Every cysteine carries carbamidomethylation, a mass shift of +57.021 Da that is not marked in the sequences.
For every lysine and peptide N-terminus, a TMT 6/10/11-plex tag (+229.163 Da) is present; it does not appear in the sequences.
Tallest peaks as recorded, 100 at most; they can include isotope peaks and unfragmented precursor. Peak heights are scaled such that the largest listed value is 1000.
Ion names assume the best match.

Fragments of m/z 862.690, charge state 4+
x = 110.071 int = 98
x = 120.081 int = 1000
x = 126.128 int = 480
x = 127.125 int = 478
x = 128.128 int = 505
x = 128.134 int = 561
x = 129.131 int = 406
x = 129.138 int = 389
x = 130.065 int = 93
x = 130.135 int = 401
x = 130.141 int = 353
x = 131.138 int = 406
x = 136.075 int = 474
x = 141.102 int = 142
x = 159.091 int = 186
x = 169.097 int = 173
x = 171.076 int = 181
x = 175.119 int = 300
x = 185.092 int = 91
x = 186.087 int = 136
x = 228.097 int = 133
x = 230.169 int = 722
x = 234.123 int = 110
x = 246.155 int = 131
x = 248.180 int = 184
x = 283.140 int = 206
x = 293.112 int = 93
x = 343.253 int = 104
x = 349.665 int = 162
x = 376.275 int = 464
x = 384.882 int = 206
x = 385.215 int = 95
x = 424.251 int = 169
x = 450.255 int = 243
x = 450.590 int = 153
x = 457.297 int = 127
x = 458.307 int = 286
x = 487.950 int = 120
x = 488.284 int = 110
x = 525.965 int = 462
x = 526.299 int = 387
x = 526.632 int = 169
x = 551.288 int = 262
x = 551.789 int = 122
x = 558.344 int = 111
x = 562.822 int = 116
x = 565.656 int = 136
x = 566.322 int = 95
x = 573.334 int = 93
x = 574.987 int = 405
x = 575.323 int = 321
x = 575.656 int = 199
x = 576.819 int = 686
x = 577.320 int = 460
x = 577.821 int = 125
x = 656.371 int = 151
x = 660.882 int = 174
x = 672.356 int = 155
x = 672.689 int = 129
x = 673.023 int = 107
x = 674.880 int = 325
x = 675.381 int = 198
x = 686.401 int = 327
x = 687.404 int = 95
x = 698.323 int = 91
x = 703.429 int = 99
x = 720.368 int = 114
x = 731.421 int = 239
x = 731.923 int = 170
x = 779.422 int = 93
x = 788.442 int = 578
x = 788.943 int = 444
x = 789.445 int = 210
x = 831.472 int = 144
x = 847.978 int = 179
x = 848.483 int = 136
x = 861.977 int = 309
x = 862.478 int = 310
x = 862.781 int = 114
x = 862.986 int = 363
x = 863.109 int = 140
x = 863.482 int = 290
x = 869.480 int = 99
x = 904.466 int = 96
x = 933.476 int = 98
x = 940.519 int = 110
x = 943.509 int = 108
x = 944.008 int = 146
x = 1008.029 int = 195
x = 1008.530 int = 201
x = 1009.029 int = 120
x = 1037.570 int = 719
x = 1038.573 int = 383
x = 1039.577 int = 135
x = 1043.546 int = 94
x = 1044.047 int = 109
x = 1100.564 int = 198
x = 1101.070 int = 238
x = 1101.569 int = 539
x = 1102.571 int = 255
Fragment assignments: y1 +R (175.119) | y2 +A (246.155) | y4 +VI (458.307) | y5 +D (573.334) | y6 +M[Oxidation] (720.368) | y8 +NV (933.476) | y10 +PA (1101.569) | y10²⁺ (551.288) | b2 +GH (424.251) | b4 +NC (698.323) | b4²⁺ (349.665) | b6²⁺ +PK (576.819) | b6³⁺ (384.882) | b8²⁺ +PV (674.880) | b8³⁺ (450.255) | b9²⁺ +L (731.421) | b9³⁺ (487.950) | b10²⁺ +N (788.442) | b10³⁺ (525.965) | b11³⁺ +F (574.987) | b12²⁺ +Y (943.509) | b13²⁺ +E (1008.029) | b13³⁺ (672.356) | b14²⁺ +A (1043.546) | b15²⁺ +N (1100.564) | y6-CH4SO (656.371) | y8-CH4SO (869.480) | y9-CH4SO (940.519) | y10-CH4SO (1037.570) | int. PA-CO (141.102) | int. PA (169.097) | int. AN (186.087) | int. PAN (283.140) | int. YE (293.112) | imm(H) (110.071) | imm(F) (120.081) | imm(Y) (136.075) | tag ion (230.169) | reporter (126.128) | reporter (127.125) | reporter (128.128) | reporter (128.134) | reporter (129.131) | reporter (129.138) | reporter (130.135) | reporter (130.141) | reporter (131.138) | b6³⁺ iso1 (385.215) | b8³⁺ iso1 (450.590) | b9³⁺ iso1 (488.284) | b10³⁺ iso1 (526.299) | b10³⁺ iso2 (526.632) | y10²⁺ iso1 (551.789) | b11³⁺ iso1 (575.323) | b11³⁺ iso2 (575.656) | b6²⁺ iso1 (577.320) | b6²⁺ iso2 (577.821) | b13³⁺ iso1 (672.689) | b13³⁺ iso2 (673.023) | b8²⁺ iso1 (675.381) | b9²⁺ iso1 (731.923) | b10²⁺ iso1 (788.943) | b10²⁺ iso2 (789.445) | b12²⁺ iso1 (944.008) | b13²⁺ iso1 (1008.530) | b13²⁺ iso2 (1009.029) | y10-CH4SO iso1 (1038.573) | y10-CH4SO iso2 (1039.577) | b14²⁺ iso1 (1044.047) | b15²⁺ iso1 (1101.070) | y10 iso1 (1102.571)
Putative peptide: GHNCPKPVLNFYEANFPANVM[Oxidation]DVIAR
Confidence in the match: fairly high, 90%
Chemical formula: C149[13C]8H241N39[15N]2O42S2; Calculated mass: 3446.7633 Da

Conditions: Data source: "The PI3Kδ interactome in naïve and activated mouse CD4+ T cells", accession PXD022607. Sample species: Mus musculus. enzyme=trypsin. Acquired on Q Exactive Plus with HCD.